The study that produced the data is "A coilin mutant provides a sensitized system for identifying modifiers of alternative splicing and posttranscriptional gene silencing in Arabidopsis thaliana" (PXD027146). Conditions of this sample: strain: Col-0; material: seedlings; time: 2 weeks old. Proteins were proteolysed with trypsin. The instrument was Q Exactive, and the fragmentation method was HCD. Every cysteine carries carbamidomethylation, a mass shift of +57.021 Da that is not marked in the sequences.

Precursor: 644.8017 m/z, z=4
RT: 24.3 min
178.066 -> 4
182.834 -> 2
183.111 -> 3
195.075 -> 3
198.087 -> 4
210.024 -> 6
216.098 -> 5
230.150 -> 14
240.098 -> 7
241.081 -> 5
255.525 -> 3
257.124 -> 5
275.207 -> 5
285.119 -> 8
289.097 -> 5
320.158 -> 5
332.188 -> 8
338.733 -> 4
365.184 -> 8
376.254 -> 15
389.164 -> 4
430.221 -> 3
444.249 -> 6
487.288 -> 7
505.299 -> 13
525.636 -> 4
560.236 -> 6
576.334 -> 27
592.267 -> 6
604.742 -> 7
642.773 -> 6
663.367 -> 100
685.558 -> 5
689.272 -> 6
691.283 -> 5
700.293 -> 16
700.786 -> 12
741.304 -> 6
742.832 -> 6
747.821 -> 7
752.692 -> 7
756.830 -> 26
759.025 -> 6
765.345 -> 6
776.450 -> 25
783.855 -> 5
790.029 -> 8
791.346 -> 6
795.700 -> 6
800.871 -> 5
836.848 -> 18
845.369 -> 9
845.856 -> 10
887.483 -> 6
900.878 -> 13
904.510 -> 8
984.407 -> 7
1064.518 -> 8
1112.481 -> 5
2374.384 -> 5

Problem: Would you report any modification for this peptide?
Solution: No, none.

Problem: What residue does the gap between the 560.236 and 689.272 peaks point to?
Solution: The observed gap, 129.036, agrees with the residue mass of glutamate (E), 129.043.

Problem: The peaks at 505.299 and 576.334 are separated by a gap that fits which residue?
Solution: The distance between the peaks is 71.035, which fits the residue mass of alanine (A), 71.037.

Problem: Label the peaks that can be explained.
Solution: 275.207 is y2 +KK; 376.254 is y3 +T; 505.299 is y4 +E; 576.334 is y5 +A; 663.367 is y6 +S; 332.188 is y6^2; 776.450 is y7 +L; 904.510 is y8 +Q; 560.236 is b5; 689.272 is b6 +E; 642.773 is b11^2; 700.293 is b12^2 +D; 756.830 is b13^2 +L; 836.848 is b14^2 +C; 900.878 is b15^2 +Q; 487.288 is y4-H2O; 887.483 is y8-NH3; 444.249 is y8-NH3^2; 285.119 is b3-H2O; 691.283 is b12-H2O^2; 747.821 is b13-H2O^2; 198.087 is internal SQ-H2O; 216.098 is internal SQ; 230.150 is internal TK; 257.124 is internal QQ; 289.097 is internal CQ; 389.164 is internal SAET

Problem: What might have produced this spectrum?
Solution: SSQQEESKEHNDLCQLSAETKK
ID confidence: very high, 99%

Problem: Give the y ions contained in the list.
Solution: y2, y3, y4, y5, y6, y7 and y8.

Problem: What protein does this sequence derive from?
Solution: Coilin (COIL, Q8RWK8), residues 234 to 255.